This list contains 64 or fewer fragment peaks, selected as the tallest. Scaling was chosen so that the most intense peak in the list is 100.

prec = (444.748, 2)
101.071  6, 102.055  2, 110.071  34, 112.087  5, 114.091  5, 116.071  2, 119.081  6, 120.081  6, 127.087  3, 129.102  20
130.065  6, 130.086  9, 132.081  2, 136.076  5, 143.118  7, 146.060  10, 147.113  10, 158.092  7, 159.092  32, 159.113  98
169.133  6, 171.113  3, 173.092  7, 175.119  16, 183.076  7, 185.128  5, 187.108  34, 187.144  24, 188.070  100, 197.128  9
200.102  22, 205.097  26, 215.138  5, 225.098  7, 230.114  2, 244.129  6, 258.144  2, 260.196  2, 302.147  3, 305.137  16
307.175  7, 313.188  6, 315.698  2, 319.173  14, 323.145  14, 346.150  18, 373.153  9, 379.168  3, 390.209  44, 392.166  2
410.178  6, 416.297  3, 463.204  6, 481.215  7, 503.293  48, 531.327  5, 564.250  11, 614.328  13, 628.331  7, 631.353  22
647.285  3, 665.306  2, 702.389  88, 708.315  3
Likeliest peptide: SVAQLAGSR
Reliability: 99%
Calculated mass: 887.4825 Da
Explained intensity: 49%
Backbone bonds with an ion: 6 of 8
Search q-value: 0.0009
Measured neutral mass: 887.481 Da
Stretches of unproven order: S1-V2, G7-S8
What each peak is: imm Q (101.07), imm R-NH3 (112.09), VA-CO internal (143.12), y1-NH3 (158.09), a2 (159.11), VA internal (171.11), y1 (175.12), LA internal (185.13), b2 (187.11), AQ internal (200.10), b3 (258.14), y3-NH3 (302.15), y6-H2O(2+) (307.18), AQL internal (313.19), y3 (319.17), y4 (390.21), y5 (503.29), y6-NH3 (614.33), y6 (631.35), y7 (702.39)

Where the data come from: Source species: Homo sapiens. Affinity-based chemoproteomics was used to find protein targets of the G9a/GLP inhibitor UNC0638 and its inactive control UNC0737. A biotinylated UNC0638 analogue on streptavidin beads enriched binders from MCF7 or PBMC lysates pre-incubated with DMSO, UNC0638 or UNC0737 as competitors. Experimental condition: strain: peripheral blood mononuclear cells; material: whole cell lysate; extract: affinity pull-down on immobilised UNC0965 (biotinylated UNC0638). The protease used was trypsin. Recorded on Q Exactive. Fragment m/z values are singly charged equivalents where a charge could be assigned, and as recorded otherwise.